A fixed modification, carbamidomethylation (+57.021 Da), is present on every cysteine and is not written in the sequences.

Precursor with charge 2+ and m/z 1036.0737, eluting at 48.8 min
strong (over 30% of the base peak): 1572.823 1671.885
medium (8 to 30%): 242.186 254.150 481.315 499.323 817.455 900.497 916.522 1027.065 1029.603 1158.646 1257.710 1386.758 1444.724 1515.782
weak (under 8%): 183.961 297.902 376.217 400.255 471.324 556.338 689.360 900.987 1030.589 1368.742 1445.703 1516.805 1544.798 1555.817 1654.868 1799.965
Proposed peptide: GTIKVGEEVEIVGIRDTQK - 99%
Mods: none
Formula: C89H155N25O31
Calculated mass: 2070.1321 Da
Precursor mass error: +0.4 ppm
Backbone bonds with an ion: 11 of 18
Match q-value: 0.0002
From protein: Elongation factor Tu (tuf, N0BCE9)
Protein positions: 243-261
Order not shown by the fragments: G1-I3, G13-D16, T17-K19
Identified fragments: int(IK) = 242.186 | b3-H2O = 254.150 | y3 = 376.217 | b4 = 400.255 | b5-H2O = 481.315 | b5 = 499.323 | b6 = 556.338 | y7 = 817.455 | y16++ = 900.497 | y8 = 916.522 | prec-H2O++ = 1027.065 | y9 = 1029.603 | y10 = 1158.646 | y11 = 1257.710 | y12-H2O = 1368.742 | y12 = 1386.758 | y13 = 1515.782 | y14-NH3 = 1555.817 | y14 = 1572.823 | y15-NH3 = 1654.868 | y15 = 1671.885 | y16 = 1799.965

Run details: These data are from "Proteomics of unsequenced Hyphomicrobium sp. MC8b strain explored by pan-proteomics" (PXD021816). The specimen is from Hyphomicrobium sp. MC8b. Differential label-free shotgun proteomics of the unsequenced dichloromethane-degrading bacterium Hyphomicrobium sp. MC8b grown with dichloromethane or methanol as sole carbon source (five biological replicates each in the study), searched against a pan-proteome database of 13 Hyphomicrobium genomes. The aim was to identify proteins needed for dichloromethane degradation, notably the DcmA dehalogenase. The sample: strain: MC8b; material: cells; medium: mineral minimal medium; time: exponential phase; genome: PRJEB40967. The proteins had been digested by trypsin. Measurements were performed with Q Exactive HF as the instrument.